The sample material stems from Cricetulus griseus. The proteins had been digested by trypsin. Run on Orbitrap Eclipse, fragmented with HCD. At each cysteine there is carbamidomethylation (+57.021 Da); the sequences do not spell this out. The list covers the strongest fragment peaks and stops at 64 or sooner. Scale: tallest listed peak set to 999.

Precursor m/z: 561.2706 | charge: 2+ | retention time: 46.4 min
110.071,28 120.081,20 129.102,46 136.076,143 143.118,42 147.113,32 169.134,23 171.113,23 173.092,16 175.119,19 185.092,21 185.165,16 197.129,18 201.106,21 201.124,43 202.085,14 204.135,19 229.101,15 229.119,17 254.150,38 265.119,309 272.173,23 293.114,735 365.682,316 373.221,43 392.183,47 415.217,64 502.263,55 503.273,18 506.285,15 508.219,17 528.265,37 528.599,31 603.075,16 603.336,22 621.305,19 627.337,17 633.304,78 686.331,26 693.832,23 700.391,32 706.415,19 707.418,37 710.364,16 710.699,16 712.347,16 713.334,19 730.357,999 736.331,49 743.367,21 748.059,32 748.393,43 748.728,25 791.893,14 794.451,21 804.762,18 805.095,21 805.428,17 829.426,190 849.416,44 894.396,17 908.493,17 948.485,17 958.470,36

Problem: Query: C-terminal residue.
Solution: That is arginine (R).

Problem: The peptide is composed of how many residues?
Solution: Its length is 9 residues.

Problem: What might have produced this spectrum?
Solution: YEVPMETPR
How sure: 99%

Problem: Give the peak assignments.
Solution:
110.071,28[?] 120.081,20[?] 129.102,46[?] 136.076,143[Y immonium] 143.118,42[?] 147.113,32[?] 169.134,23[internal VP-CO] 171.113,23[?] 173.092,16[?] 175.119,19[y1] 185.092,21[?] 185.165,16[?] 197.129,18[internal VP] 201.106,21[internal PM-CO] 201.124,43[internal EV-CO] 202.085,14[?] 204.135,19[?] 229.101,15[internal PM] 229.119,17[internal EV] 254.150,38[?] 265.119,309[a2] 272.173,23[y2] 293.114,735[b2] 365.682,316[y6(2+)] 373.221,43[y3] 392.183,47[b3] 415.217,64[y7(2+)] 502.263,55[y4] 503.273,18[?] 506.285,15[?] 508.219,17[?] 528.265,37[?] 528.599,31[?] 603.075,16[?] 603.336,22[?] 621.305,19[?] 627.337,17[?] 633.304,78[y5] 686.331,26[?] 693.832,23[?] 700.391,32[?] 706.415,19[?] 707.418,37[?] 710.364,16[?] 710.699,16[?] 712.347,16[y6-H2O] 713.334,19[y6-NH3] 730.357,999[y6] 736.331,49[?] 743.367,21[?] 748.059,32[?] 748.393,43[?] 748.728,25[?] 791.893,14[?] 794.451,21[?] 804.762,18[?] 805.095,21[?] 805.428,17[?] 829.426,190[y7] 849.416,44[?] 894.396,17[?] 908.493,17[?] 948.485,17[?] 958.470,36[y8]

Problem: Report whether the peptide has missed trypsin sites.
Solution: The peptide contains none.

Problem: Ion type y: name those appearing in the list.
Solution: y1, y2, y3, y4, y5, y6, y7 and y8.

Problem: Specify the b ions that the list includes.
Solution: b2 and b3.

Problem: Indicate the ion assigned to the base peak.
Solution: Assignment for m/z 730.357: y6, i.e. the last 6 residues (PMETPR), charge 1+.